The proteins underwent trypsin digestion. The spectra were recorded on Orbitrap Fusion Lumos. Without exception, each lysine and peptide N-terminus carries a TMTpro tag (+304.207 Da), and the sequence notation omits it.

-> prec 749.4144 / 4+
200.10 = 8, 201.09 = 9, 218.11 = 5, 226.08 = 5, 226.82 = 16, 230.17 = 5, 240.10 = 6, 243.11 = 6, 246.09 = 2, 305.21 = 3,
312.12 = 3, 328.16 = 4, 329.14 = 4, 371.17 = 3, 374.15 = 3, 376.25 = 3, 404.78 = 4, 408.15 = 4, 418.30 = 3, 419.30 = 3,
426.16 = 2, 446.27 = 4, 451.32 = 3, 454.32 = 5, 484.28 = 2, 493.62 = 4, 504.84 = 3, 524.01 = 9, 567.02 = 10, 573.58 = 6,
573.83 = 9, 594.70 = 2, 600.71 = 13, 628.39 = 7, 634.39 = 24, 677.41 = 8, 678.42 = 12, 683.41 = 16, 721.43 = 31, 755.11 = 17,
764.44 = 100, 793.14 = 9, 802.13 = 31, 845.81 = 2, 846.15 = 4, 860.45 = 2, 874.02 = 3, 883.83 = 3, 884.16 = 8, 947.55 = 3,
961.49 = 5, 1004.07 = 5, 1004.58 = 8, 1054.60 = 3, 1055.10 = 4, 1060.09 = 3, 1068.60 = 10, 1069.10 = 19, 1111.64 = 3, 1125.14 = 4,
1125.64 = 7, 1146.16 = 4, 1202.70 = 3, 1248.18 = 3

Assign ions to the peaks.
218.11 [y2 +QA] | 376.25 [b1 +A] | 404.78 [b2++ +K] | 454.32 [b3++ +V] | 504.84 [b4++ +T] | 524.01 [b6+++ +EK] | 567.02 [b7+++ +E] | 600.71 [b8+++ +T] | 634.39 [b9+++ +T] | 683.41 [b10+++ +F] | 721.43 [b11+++ +N] | 1146.16 [b12++ +E] | 764.44 [b12+++] | 1202.70 [b13++ +L] | 802.13 [b13+++] | 845.81 [b14+++ +M] | 883.83 [b15+++ +N] | 200.10 [y2-H2O] | 201.09 [y2-NH3] | 328.16 [y3-H2O] | 329.14 [y3-NH3] | 243.11 [NQ internal] | 246.09 [MN internal] | 371.17 [NQQ internal] | 374.15 [MNQ internal] | 305.21 [whole tag] | 846.15 [b14+++ isotope] | 884.16 [b15+++ isotope]

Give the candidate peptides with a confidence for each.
{"AKVTEKETTFNELMNQQA": 0.99}

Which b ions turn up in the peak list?
b1, b2, b3, b4, b6, b7, b8, b9, b10, b11, b12, b13, b14 and b15.

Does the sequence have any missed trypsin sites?
Cleavage was missed after K2 and K6, for a total of 2.

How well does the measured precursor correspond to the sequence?
By calculation the m/z is 749.4151, which means an error of -1.0 ppm.